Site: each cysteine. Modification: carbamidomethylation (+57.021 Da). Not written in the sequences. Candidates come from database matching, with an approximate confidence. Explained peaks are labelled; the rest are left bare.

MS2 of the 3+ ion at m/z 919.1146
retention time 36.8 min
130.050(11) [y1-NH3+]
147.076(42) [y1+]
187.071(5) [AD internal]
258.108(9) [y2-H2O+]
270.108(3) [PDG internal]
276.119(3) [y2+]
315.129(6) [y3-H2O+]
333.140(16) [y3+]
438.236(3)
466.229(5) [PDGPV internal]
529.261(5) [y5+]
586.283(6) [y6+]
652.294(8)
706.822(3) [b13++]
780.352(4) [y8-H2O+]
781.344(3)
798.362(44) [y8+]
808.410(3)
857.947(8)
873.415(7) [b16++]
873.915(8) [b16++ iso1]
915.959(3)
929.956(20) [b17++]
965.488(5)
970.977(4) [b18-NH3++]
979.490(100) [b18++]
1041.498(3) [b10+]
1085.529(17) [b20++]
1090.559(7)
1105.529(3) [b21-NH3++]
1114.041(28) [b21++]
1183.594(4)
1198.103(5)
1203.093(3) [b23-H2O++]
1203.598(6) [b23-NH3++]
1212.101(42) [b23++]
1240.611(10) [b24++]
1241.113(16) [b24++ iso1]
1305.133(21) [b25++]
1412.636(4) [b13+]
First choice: GADPSTRNLENEQPVHLVPDGPVGEQ - 90%
Molecular formula: C116H183N35O43
Monoisotopic mass: 2754.3209 Da
Stretches of unproven order: G1-E10, N11-Q13, P14-H16, P19-D20, P22-V23

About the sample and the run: Sample conditions: run type: standard. MS2 fragmentation method: HCD. The sample consists of synthetic peptides.